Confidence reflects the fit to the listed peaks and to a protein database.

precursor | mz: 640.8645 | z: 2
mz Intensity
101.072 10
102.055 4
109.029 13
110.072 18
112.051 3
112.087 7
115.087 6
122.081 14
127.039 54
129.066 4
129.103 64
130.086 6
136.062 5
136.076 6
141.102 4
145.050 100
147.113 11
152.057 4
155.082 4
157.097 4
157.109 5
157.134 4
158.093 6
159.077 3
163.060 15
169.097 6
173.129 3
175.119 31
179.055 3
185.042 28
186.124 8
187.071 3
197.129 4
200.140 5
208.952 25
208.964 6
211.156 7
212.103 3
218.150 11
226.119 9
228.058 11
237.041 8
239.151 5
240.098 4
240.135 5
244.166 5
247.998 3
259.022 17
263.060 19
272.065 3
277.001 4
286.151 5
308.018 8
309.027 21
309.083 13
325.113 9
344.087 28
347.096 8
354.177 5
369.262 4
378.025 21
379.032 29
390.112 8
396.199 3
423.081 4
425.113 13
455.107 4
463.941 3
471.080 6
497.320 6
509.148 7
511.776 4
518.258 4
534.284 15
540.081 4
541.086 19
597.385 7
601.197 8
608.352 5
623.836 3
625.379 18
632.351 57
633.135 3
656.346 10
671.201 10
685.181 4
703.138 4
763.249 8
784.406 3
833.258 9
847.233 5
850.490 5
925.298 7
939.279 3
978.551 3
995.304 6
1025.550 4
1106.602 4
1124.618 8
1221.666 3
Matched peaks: y1+ +R at 175.119, y5+ at 656.346, y6+ +Q at 784.406, y8+ +LQ at 1025.550, y9+ +V at 1124.618, b3+ +RVL at 369.262, b4+ +Q at 497.320, b5+ +Q at 625.379, b7+ +PQ at 850.490, b8+ +Q at 978.551, b9+ +Q at 1106.602, y1-H2O+ at 157.109, y1-NH3+ at 158.093, y2-NH3+ at 286.151, b2-NH3+ at 239.151, b5-NH3+ at 608.352, a5+ at 597.385, p-NH3++ at 632.351, immonium Q at 101.072, immonium R-NH3 at 112.087
Sequence: RVLQQPQQQR, 0.99
PTMs: none | Formula: C53H93N21O16 | Error: +2.8 ppm | Intensity explained: 19% | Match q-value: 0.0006 | Observed mass: 1279.714 Da

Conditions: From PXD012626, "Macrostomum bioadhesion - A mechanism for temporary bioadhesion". The origin of the sample is Macrostomum lignano. Protease used: trypsin. Fragmentation by HCD; spectra measured on Q Exactive.